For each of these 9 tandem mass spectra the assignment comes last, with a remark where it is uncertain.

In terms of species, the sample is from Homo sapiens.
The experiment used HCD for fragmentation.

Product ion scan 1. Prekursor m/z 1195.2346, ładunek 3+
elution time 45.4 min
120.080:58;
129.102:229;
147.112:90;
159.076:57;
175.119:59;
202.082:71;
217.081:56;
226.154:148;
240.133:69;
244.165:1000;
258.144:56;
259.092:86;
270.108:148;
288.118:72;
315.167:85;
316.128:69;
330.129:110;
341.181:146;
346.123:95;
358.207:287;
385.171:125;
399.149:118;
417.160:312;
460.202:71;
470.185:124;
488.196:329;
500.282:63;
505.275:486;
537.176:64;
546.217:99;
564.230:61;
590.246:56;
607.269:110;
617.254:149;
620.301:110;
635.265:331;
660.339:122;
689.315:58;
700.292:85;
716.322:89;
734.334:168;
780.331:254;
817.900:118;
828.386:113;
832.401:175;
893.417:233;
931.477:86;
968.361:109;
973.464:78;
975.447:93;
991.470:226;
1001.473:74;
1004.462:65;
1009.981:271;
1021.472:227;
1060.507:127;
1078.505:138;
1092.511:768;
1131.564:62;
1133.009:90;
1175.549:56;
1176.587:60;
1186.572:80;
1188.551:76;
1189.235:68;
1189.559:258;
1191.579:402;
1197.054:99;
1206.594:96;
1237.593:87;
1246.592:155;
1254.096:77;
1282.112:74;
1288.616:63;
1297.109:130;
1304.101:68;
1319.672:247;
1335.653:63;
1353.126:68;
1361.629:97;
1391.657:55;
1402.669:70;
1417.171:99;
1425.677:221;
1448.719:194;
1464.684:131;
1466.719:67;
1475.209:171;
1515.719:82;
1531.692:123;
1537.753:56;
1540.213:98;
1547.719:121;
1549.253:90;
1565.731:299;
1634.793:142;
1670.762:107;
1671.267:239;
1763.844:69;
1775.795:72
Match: ASEEAFVKESKEETPGTEWEKVAQLC(+57.02)DFNPK, 0.99
Modified residues: carbamidomethylation on C26 | Observed mass: 3582.682 Da | Order not fixed by the main ion series: A1-S2, P15-T17
Assigned peaks:
244.165  y2
1092.511  y9
505.275  y4
1191.579  y10
635.265  b6
488.196  b5
417.160  b4
1565.731  b14
358.207  y3
1009.981  y17^2
1189.559  y20^2
780.331  y6
1319.672  y11
1671.267  b29^2 iso1
893.417  y7
129.102  y1-H2O
1021.472  y8
991.470  b9
1425.677  y24^2
1448.719  y12
1475.209  y25^2
734.334  b7
1246.592  b22^2
617.254  b6-H2O
270.108  b3-H2O
226.154  y2-H2O
341.181  y3-NH3
1634.793  y13
1078.505  b10
1464.684  b13
1297.109  y22^2
1060.507  y18^2
385.171  internal ETPG
470.185  b5-H2O
1531.692  b27-NH3^2
660.339  y11^2
1547.719  b14-H2O
817.900  y13^2
399.149  b4-H2O
330.129  internal EEA
607.269  a6
620.301  y5
1670.762  b29^2
1197.054  b21^2
1417.171  y24-NH3^2
546.217  internal TEWE
1540.213  b27^2
1361.629  y23^2
1206.594  b11
346.123  internal SEE
975.447  b18^2
147.112  y1
1133.009  b20^2
716.322  b7-H2O
1237.593  b22-H2O^2
259.092  internal EE
700.292  internal PGTEWE
973.464  b9-H2O
1188.551  b21-NH3^2
1001.473  y17-NH3^2
1282.112  b23^2
288.118  b3
460.202  a5
1402.669  b25^2
240.133  internal KE-H2O
316.128  internal EW
1763.844  y14
1353.126  y23-NH3^2
1189.235  precursor-H2O^3
537.176  internal C(+57.02)DFN
120.080  imm. F
159.076  b2
258.144  internal KE
217.081  internal SE

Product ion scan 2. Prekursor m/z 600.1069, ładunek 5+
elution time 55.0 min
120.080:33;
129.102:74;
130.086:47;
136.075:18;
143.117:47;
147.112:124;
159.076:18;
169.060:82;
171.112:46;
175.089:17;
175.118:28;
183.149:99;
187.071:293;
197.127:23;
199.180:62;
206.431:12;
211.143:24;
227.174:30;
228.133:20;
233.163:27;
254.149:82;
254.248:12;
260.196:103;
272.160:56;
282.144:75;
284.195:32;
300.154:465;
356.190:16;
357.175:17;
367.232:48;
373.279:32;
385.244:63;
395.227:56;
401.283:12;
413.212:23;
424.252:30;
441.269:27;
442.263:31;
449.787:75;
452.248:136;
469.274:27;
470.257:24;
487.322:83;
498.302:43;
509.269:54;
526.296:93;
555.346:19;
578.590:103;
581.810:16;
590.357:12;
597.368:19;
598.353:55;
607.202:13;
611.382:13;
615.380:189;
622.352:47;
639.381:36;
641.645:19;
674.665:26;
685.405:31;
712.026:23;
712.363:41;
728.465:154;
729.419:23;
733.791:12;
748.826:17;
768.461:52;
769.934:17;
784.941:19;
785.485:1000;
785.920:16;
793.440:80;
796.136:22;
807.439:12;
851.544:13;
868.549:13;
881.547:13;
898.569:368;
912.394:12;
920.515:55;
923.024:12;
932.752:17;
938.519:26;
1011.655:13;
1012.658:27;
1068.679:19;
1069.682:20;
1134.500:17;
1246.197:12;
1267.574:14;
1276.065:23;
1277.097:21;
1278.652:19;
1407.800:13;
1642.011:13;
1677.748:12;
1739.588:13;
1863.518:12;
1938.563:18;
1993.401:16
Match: EVLN(+0.98)HC(+57.02)ASSNWSERKEGLLGLQNLLK, 0.60; alternatively EVLNHC(+57.02)ASSN(+0.98)WSERKEGLLGLQNLLK, 0.20; alternatively EVLNHC(+57.02)ASSNWSERKEGLLGLQNLLK via the M+1 peak, 0.10
Observed mass: 2995.498 Da
Assigned peaks under the best match:
785.485  y7
300.154  internal EGL
898.569  y8
187.071  internal EG
615.380  y5
728.465  y6
147.112  y1
260.196  y2
487.322  y4
169.060  internal EG-H2O
282.144  internal EGL-H2O
449.787  y8^2
129.102  y1-H2O
199.180  internal LL-CO
598.353  y5-NH3
768.461  y7-NH3
130.086  y1-NH3
143.117  internal GL-CO
171.112  internal GL
284.195  internal GLL
373.279  y3
227.174  internal LL
469.274  internal LQNL
413.212  internal GLQN
228.133  internal NL
1069.682  y10 iso1
1068.679  y10
159.076  internal AS
356.190  internal LQN
881.547  y8-NH3
1011.655  y9
590.357  y11-H2O^2

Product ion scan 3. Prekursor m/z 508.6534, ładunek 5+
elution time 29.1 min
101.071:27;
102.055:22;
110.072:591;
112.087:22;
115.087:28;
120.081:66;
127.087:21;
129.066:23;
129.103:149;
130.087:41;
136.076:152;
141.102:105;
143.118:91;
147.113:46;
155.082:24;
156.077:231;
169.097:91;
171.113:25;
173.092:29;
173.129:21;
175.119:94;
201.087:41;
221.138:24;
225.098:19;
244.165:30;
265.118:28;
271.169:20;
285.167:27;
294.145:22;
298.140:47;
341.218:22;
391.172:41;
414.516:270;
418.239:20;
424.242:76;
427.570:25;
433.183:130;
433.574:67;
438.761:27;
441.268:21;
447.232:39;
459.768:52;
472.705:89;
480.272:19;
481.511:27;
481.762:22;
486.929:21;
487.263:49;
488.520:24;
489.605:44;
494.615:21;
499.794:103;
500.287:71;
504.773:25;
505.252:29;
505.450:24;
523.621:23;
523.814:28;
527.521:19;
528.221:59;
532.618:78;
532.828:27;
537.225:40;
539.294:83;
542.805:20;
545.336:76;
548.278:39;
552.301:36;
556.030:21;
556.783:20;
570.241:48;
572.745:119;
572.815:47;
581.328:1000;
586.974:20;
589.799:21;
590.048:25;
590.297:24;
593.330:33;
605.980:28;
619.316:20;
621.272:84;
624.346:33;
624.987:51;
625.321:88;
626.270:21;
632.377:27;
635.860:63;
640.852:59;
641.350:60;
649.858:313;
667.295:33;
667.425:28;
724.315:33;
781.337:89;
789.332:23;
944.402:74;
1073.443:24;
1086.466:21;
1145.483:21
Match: RQRQPPLLGDHPAEYGGPHGGYH, 0.99
Modified residues: none | Observed mass: 2538.231 Da | Order not fixed by the main ion series: R1-Q2, Q4-L7, L8-G9, G20-Y22
Assigned peaks:
581.328  b10^2
110.072  imm. H
649.858  b11^2
414.516  y12^3
156.077  y1
136.076  imm. Y
433.183  y4
572.745  y11^2
141.102  internal PA-CO
143.118  internal LG-CO
169.097  internal PA
781.337  y8
472.705  y9^2
625.321  b17^3 iso1
621.272  y12^2
532.618  b14^3
424.242  b3-NH3
944.402  y9
433.574  b11^3
641.350  b11-NH3^2
640.852  b11-H2O^2
528.221  y10-H2O^2
624.987  b17^3
570.241  y5
298.140  internal PAE
572.815  b10-NH3^2
489.605  b13^3
201.087  internal AE
391.172  y8^2
537.225  y10^2
552.301  b4-NH3
724.315  y7
667.295  y6
593.330  internal PPLLGD
173.092  internal AE-CO
505.252  precursor-NH3^5
605.980  b16^3
523.814  b9^2
285.167  b2
438.761  b7^2
101.071  imm. Q
171.113  internal LG
221.138  b3^2
1073.443  y10
155.082  internal GP
505.450  precursor-NH3^5 iso1
102.055  imm. E
112.087  imm. R-NH3
127.087  internal GP-CO
441.268  b3
586.974  b15^3

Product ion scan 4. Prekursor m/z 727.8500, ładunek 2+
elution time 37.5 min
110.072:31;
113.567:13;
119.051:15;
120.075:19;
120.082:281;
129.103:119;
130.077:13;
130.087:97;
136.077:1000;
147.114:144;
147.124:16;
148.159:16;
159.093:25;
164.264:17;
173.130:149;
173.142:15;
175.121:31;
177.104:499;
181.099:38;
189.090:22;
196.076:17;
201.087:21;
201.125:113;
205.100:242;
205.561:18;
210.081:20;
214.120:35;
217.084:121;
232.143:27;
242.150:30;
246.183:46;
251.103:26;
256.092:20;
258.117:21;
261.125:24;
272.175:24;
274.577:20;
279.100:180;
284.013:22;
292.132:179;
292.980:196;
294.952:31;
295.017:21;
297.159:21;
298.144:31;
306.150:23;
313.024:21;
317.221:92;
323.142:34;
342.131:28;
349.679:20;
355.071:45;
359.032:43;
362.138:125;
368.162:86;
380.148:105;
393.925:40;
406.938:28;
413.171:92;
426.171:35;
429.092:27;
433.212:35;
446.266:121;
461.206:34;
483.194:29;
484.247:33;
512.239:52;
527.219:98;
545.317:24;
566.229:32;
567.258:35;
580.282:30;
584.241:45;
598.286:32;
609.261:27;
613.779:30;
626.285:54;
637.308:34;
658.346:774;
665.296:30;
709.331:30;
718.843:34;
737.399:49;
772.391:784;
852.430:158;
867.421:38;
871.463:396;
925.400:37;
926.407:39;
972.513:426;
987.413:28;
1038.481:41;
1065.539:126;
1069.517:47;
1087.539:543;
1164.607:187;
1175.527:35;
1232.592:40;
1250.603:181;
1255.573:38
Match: GFYDTVNPDEAVK, 0.99
Modified residues: none | Observed mass: 1453.685 Da | Order not fixed by the main ion series: G1-F2, P8-D9
Assigned peaks:
136.077  imm. Y
772.391  y7
658.346  y6
1087.539  y10
177.104  a2
972.513  y9
871.463  y8
120.082  imm. F
205.100  b2
1250.603  y11
279.100  internal YD
173.130  internal TV-CO
147.114  y1
362.138  internal YDT-H2O
446.266  y4
217.084  internal DT
129.103  y1-H2O
201.125  internal TV
380.148  internal YDT
527.219  internal FYDT
130.087  y1-NH3
413.171  internal PDEA
317.221  y3
368.162  b3
512.239  internal PDEAV
1069.517  y10-H2O
246.183  y2
584.241  b5
1232.592  y11-H2O
426.171  internal FYD
214.120  internal VN
718.843  precursor-H2O^2
566.229  b5-H2O
665.296  b6-H2O
483.194  b4
342.131  internal PDE
251.103  internal YD-CO
189.090  internal DT-CO
201.087  internal EA

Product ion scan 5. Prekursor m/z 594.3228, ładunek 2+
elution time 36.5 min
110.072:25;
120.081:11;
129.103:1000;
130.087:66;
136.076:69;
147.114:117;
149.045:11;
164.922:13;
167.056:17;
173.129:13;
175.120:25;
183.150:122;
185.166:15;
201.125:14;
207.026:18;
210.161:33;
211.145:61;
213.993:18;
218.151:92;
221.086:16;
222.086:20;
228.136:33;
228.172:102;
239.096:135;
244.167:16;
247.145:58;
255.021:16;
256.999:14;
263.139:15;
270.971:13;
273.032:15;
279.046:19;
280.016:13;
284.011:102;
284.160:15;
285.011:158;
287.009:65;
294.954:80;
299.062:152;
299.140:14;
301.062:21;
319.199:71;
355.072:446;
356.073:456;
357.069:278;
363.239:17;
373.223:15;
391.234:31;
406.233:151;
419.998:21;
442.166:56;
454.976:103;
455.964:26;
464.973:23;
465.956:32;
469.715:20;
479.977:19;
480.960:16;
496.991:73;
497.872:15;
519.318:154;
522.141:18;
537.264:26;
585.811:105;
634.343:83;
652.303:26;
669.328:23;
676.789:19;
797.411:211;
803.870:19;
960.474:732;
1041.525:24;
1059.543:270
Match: KVYYDISTAK, 0.99
Modified residues: none | Observed mass: 1186.631 Da | Order not fixed by the main ion series: none
Assigned peaks:
129.103  y1-H2O
960.474  y8
1059.543  y9
797.411  y7
519.318  y5
406.233  y4
147.114  y1
585.811  precursor-NH3^2
228.172  b2
218.151  y2
634.343  y6
319.199  y3
136.076  imm. Y
130.087  y1-NH3
211.145  b2-NH3
442.166  internal YYD
210.161  b2-H2O
391.234  b3
652.303  b5-NH3
1041.525  b9
669.328  b5
363.239  a3
373.223  b3-H2O
201.125  y2-NH3

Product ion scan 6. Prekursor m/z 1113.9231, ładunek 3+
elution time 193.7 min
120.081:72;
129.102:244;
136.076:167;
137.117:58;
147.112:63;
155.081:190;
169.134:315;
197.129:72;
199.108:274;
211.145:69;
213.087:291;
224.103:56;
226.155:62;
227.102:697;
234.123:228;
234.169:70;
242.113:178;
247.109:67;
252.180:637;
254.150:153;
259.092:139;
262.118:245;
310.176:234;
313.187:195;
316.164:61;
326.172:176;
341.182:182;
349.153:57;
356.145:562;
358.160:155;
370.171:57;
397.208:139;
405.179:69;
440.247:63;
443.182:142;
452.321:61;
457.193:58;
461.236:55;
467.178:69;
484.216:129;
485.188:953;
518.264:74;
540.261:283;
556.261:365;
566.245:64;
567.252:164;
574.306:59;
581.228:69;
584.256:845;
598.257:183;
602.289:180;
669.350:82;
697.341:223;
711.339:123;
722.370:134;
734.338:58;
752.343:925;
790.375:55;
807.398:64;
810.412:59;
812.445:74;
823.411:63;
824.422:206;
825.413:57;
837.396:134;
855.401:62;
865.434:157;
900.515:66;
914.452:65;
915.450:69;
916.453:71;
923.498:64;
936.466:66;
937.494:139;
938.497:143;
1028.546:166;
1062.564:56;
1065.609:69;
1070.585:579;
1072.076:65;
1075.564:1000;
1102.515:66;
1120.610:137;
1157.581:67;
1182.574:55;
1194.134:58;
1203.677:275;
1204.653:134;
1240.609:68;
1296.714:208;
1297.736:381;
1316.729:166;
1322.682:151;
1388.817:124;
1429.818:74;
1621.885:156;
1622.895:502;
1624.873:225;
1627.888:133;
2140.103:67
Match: PEEEVIGTVM(+15.99)VPGSQNNLLLKPLLPDTEYK, 0.99
Modified residues: oxidation on M10 | Observed mass: 3338.747 Da | Order not fixed by the main ion series: P1-E2, G7-T8, V9-V11, P12-L18, P22-L23, P25-D26, T27-E28
Assigned peaks:
1075.564  y9
485.188  b4
752.343  y6
584.256  b5
227.102  b2
1070.585  y19^2
356.145  b3
556.261  a5
169.134  internal VP-CO
213.087  internal PD
540.261  y4
1203.677  y10
199.108  a2
262.118  y4-NH3^2
129.102  y1-H2O
310.176  y2
697.341  b6
155.081  internal PG
598.257  internal PGSQNN
341.182  internal VPGS
242.113  internal PGS
326.172  internal LPD
136.076  imm. Y
1316.729  y11
865.434  y7
358.160  internal EEV
254.150  internal VPG
259.092  internal EE
837.396  b8-H2O
484.216  internal PGSQN
1429.818  y12
197.129  internal VP
211.145  internal PL
405.179  internal GTVM(+15.99)
467.178  b4-H2O
247.109  internal VM(+15.99)
936.466  b9-H2O
566.245  b5-H2O
147.112  y1
855.401  b8
226.155  internal KP
452.321  internal LLKP
734.338  y6-H2O
457.193  a4
370.171  internal PGSQ
224.103  internal PGS-H2O
1182.574  b11-H2O

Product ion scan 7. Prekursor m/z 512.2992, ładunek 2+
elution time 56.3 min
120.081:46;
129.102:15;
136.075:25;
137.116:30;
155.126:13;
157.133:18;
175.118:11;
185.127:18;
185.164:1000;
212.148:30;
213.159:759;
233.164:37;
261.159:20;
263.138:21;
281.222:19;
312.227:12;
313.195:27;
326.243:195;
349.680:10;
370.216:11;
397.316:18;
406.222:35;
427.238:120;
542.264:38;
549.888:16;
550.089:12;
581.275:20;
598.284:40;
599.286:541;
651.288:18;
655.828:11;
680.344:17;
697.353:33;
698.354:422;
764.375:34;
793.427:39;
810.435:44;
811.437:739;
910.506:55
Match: (+42.01)-AVLVGPPSGGK, 0.60
Observed mass: 1022.584 Da
Assigned peaks:
427.238  y5-H2O
263.138  y6-NH3^2
261.159  y3
185.127  a2
129.102  y1-H2O

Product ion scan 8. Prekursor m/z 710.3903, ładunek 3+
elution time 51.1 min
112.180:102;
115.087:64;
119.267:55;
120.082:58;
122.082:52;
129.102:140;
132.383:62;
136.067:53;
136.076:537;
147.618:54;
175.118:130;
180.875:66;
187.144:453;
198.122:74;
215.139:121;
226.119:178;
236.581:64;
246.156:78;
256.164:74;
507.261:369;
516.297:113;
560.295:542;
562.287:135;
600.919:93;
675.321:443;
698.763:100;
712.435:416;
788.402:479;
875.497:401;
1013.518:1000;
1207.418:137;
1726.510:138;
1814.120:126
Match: KLAALTNYLQPQLDWQAR, 0.90
Modified residues: none | Observed mass: 2128.149 Da | Order not fixed by the main ion series: K1-N7, L9-Q10, P11-Q12, W15-Q16
Assigned peaks:
1013.518  y8
560.295  y4
136.076  imm. Y
788.402  y6
187.144  internal LT-CO
675.321  y5
712.435  b7
875.497  b8
507.261  y8^2
226.119  internal QP
562.287  y9-H2O^2
175.118  y1
215.139  internal LT
246.156  y2
198.122  internal QP-CO
256.164  internal LAA

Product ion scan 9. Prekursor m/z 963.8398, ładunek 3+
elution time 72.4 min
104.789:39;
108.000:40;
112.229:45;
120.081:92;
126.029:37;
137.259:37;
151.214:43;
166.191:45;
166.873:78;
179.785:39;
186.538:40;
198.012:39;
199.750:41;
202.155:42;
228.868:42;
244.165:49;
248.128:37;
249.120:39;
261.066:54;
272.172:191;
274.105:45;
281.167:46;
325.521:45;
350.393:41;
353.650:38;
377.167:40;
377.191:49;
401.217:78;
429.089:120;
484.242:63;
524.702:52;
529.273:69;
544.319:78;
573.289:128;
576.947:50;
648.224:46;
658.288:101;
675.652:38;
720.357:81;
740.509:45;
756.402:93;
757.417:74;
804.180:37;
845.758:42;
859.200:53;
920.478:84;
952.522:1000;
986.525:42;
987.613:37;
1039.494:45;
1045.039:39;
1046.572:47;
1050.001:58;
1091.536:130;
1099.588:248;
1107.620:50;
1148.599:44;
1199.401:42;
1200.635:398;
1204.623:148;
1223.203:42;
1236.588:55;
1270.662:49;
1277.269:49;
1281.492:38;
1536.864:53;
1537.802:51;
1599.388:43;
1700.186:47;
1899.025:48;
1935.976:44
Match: KDSEIFTVNGILGESVTFPVNIQEPR, 0.90
Modified residues: none | Observed mass: 2888.498 Da | Order not fixed by the main ion series: K1-I5, T7-V8, N9-G10, L12-V16, P19-V20, N21-I22, P25-R26
Assigned peaks:
952.522  y8
1200.635  y10
1099.588  y9
272.172  y2
1204.623  b11
1091.536  b10
573.289  b5
756.402  y6
120.081  imm. F
920.478  b8
720.357  b6
401.217  y3
529.273  y4
274.105  internal GES